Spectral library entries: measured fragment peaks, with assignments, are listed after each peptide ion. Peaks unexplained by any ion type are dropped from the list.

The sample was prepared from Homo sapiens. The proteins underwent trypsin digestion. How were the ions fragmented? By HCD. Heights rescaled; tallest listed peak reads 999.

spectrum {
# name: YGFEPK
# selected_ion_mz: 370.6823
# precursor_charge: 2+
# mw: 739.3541
idx	mass	Rel. Int.	annotation
1	120.0807	161	imm. F
2	129.1020	154	y1-H2O+
3	130.0860	43	y1-NH3+
4	136.0753	999	imm. Y
5	147.1123	92	y1+
6	177.1017	76	internal GF-CO
7	193.0970	57	a2+
8	205.0968	51	internal GF
9	221.0914	79	b2+
10	226.1542	219	y2-H2O+
11	227.1389	11	y2-NH3+
12	244.1647	851	y2+
13	277.1168	31	internal FE
14	355.1958	180	y3-H2O+
15	368.1614	10	b3+
16	373.2072	17	y3+
17	520.2772	59	y4+
18	577.2962	369	y5+
}
Conf.: secure, 99%

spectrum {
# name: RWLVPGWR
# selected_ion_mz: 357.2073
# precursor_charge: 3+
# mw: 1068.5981
idx	mass	Rel. Int.	annotation
1	112.0875	39	imm. R-NH3
2	127.0871	19	internal PG-CO
3	155.0820	43	internal PG
4	157.1089	86	y1-H2O+
5	158.0929	51	y1-NH3+
6	159.0921	146	imm. W
7	175.1195	217	y1+
8	216.1137	48	internal GW-CO
9	244.1087	86	internal GW
10	258.1406	319	y4++
11	315.1936	88	a2+
12	326.1614	69	b2-NH3+
13	341.1616	65	internal PGW
14	343.1883	220	b2+
15	344.1761	34	y2-NH3+
16	361.1988	91	y2+
17	401.1942	42	y3-NH3+
18	418.2208	473	y3+
19	428.2780	643	a3+
20	438.2625	84	b3-H2O+
21	439.2486	40	b3-NH3+
22	456.2729	999	b3+
23	497.2635	25	y4-H2O+
24	498.2475	144	y4-NH3+
25	515.2737	971	y4+
26	527.3466	273	a4+
27	555.3415	136	b4+
}
Conf.: secure, 99%

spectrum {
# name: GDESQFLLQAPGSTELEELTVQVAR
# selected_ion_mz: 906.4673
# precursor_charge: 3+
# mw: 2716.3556
idx	mass	Rel. Int.	annotation
1	120.0821	66	imm. F
2	155.0829	91	internal PG
3	173.0574	90	b2+
4	175.1206	251	y1+
5	215.1411	85	internal LT
6	216.1000	82	internal SQ
7	224.1051	51	internal PGS-H2O
8	228.1361	52	internal VQ
9	231.0979	54	internal TE
10	242.1157	95	internal PGS
11	242.1522	111	internal LQ
12	243.1363	86	internal EL
13	246.1584	290	y2+
14	261.1624	66	internal FL
15	302.1008	88	b3+
16	313.1898	58	internal LQA
17	343.1644	53	internal PGST
18	345.2275	263	y3+
19	363.1698	70	internal SQF
20	371.1229	51	b4-H2O+
21	389.1340	68	b4+
22	472.2087	193	internal PGSTE
23	473.2871	624	y4+
24	499.1801	57	b5-H2O+
25	517.1932	79	b5+
26	572.3575	593	y5+
27	585.2955	122	internal PGSTEL
28	646.2526	66	b6-H2O+
29	664.2626	123	b6+
30	673.4054	999	y6+
31	759.3374	92	b7-H2O+
32	777.3477	176	b7+
33	786.4920	502	y7+
34	805.9299	105	y15-H2O++
35	814.9356	474	y15++
36	850.4547	240	y16++
37	872.4222	61	b8-H2O+
38	890.4332	129	b8+
39	897.5190	55	y8-H2O+
40	915.5390	478	y8+
41	1018.4934	82	b9+
42	1026.5590	58	y9-H2O+
43	1044.5789	476	y9+
44	1089.5316	136	b10+
45	1157.6642	225	y10+
46	1286.7059	80	y11+
47	1628.8702	70	y15+
}
Conf.: secure, 99%